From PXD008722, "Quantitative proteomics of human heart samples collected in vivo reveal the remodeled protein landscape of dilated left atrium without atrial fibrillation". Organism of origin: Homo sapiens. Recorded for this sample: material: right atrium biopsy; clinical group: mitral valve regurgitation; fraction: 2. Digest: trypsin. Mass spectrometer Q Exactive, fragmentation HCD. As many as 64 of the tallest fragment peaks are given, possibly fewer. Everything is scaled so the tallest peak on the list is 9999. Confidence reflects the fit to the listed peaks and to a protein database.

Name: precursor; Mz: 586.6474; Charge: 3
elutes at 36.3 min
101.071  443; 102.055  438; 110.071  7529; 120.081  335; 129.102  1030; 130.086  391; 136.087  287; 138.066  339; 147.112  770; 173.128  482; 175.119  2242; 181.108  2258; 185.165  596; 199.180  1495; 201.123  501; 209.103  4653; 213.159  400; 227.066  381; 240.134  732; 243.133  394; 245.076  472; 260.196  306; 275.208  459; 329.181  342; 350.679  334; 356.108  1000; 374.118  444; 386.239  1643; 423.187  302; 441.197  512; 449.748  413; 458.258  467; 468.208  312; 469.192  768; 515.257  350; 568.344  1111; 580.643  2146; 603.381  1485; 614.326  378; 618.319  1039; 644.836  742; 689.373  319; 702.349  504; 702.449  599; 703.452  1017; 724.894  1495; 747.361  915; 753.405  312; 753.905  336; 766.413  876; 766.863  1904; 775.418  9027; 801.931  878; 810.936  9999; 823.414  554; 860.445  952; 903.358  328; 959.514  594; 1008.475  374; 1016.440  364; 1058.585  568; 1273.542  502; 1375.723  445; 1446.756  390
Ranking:
* HATAYRVVIESLQDR, confident
Modified residues: none | Formula: C76H124N24O24 | Calculated monoisotopic mass: 1756.9220 Da | Mass error: -0.9 ppm | Explained intensity: 68% | Bonds covered: 11 of 14 | From protein: Collagen alpha-1(XIV) chain (COL14A1, Q05707) | Location: 944-958 | Organism: Homo sapiens | Neutral mass: 1756.920 Da | Order not shown by the fragments: Y5-R6, L12-D14
Identified fragments:
101.071  443 [immonium Q]; 102.055  438 [immonium E]; 110.071  7529 [immonium H]; 120.081  335 [unknown]; 129.102  1030 [unknown]; 130.086  391 [unknown]; 136.087  287 [unknown]; 138.066  339 [unknown]; 147.112  770 [unknown]; 173.128  482 [int(SL-CO)]; 175.119  2242 [y1]; 181.108  2258 [a2]; 185.165  596 [int(VI-CO)]; 199.180  1495 [unknown]; 201.123  501 [int(SL)]; 209.103  4653 [b2]; 213.159  400 [int(VI)]; 227.066  381 [unknown]; 240.134  732 [unknown]; 243.133  394 [int(IE)]; 245.076  472 [unknown]; 260.196  306 [unknown]; 275.208  459 [unknown]; 329.181  342 [int(SLQ)]; 350.679  334 [b6(2+)]; 356.108  1000 [unknown]; 374.118  444 [unknown]; 386.239  1643 [unknown]; 423.187  302 [unknown]; 441.197  512 [unknown]; 449.748  413 [b8(2+)]; 458.258  467 [unknown]; 468.208  312 [unknown]; 469.192  768 [unknown]; 515.257  350 [unknown]; 568.344  1111 [unknown]; 580.643  2146 [prec-H2O(3+)]; 603.381  1485 [unknown]; 614.326  378 [b11(2+)]; 618.319  1039 [y5]; 644.836  742 [unknown]; 689.373  319 [y11(2+)]; 702.349  504 [unknown]; 702.449  599 [unknown]; 703.452  1017 [unknown]; 724.894  1495 [y12(2+)]; 747.361  915 [y6]; 753.405  312 [unknown]; 753.905  336 [unknown]; 766.413  876 [y13-H2O(2+)]; 766.863  1904 [unknown]; 775.418  9027 [y13(2+)]; 801.931  878 [y14-H2O(2+)]; 810.936  9999 [y14(2+)]; 823.414  554 [unknown]; 860.445  952 [y7]; 903.358  328 [unknown]; 959.514  594 [y8]; 1008.475  374 [unknown]; 1016.440  364 [unknown]; 1058.585  568 [y9]; 1273.542  502 [unknown]; 1375.723  445 [unknown]; 1446.756  390 [unknown]